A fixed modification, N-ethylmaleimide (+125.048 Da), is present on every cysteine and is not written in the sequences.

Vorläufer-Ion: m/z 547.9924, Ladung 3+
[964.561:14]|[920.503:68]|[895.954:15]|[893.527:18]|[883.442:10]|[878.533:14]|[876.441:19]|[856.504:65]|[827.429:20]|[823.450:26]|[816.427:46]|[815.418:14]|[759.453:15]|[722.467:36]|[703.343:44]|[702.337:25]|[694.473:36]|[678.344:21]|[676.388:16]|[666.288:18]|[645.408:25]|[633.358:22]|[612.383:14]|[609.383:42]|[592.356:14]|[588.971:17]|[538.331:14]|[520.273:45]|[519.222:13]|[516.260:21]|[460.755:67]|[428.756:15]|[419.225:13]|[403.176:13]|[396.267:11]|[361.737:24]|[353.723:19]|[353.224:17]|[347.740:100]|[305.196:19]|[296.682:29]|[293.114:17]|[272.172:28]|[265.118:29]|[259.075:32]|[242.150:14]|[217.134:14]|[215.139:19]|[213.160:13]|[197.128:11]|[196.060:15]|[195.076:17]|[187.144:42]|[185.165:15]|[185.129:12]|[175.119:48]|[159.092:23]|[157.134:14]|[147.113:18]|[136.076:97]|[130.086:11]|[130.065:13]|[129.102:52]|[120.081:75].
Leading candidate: KRIPNIPFQM(ox)LLR
Assignment confidence: probable
Modified residues: oxidation on M10 | Chemical formula: C75H128N22O17S | Theoretical neutral mass: 1640.9549 Da | Mass error: +0.3 ppm | Neutral mass: 1640.955 Da | Order taken from the database: K1-N5, Q9-L12
Fragment ions:
120.081	immonium F
175.119	y1
296.682	b5-NH3^2+
305.196	b5^2+
353.224	b6-NH3^2+
361.737	b6^2+
428.756	y7-CH4SO^2+
460.755	y7^2+
592.356	b5-NH3
609.383	b5
612.383	y5-CH4SO
676.388	y5
694.473	a6
722.467	b6
759.453	y6-CH4SO
823.450	y6
856.504	y7-CH4SO
920.503	y7

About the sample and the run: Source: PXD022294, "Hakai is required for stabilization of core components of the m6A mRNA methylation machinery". The sample comes from Drosophila melanogaster. Digested with trypsin. Instrument = Q Exactive Plus; fragmentation = HCD.